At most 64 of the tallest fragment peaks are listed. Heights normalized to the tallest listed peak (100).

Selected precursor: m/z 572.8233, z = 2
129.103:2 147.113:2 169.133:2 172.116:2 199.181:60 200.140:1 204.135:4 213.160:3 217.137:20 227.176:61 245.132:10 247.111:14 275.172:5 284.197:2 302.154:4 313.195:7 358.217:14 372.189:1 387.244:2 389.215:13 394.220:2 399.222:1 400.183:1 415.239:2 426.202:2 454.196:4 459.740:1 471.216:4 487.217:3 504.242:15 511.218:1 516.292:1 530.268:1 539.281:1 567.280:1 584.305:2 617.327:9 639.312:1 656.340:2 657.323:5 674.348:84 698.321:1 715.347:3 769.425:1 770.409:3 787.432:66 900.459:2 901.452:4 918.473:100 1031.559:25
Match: ILMLGLDNAGK (high)
Mods: none; Monoisotopic mass: 1143.6322 Da; Precursor mass error: -0.1 ppm; Matched intensity: 91%; Stretches of unproven order: none
Annotated peaks: y1-H2O at 129.10, y1 at 147.11, a2 at 199.18, y2 at 204.14, LM-CO internal at 217.14, b2 at 227.18, LM internal at 245.13, y3 at 275.17, LGL internal at 284.20, MLG internal at 302.15, b3 at 358.22, y4-NH3 at 372.19, y4 at 389.22, y8(2+) at 394.22, LGLD internal at 399.22, GLDN internal at 400.18, LMLG internal at 415.24, y9(2+) at 459.74, y5-NH3 at 487.22, y5 at 504.24, y6 at 617.33, y7-H2O at 656.34, y7-NH3 at 657.32, y7 at 674.35, y8-H2O at 769.43, y8-NH3 at 770.41, y8 at 787.43, y9-H2O at 900.46, y9-NH3 at 901.45, y9 at 918.47, y10 at 1031.56

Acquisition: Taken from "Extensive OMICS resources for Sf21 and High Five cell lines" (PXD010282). The study's record names Spodoptera frugiperda and Trichoplusia ni. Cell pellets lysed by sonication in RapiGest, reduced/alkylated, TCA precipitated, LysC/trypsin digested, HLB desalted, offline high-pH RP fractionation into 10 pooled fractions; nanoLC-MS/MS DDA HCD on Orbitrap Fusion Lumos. The sample: strain: High Five; material: cells; extract: tryptic peptides, high pH reversed-phase prefractionated; method: MaxQuant Andromeda peak list, HCD FTMS. Digestion enzyme: trypsin. These are deconvoluted peaks, so an ion of higher charge, the precursor included, can appear at its 1+ m/z.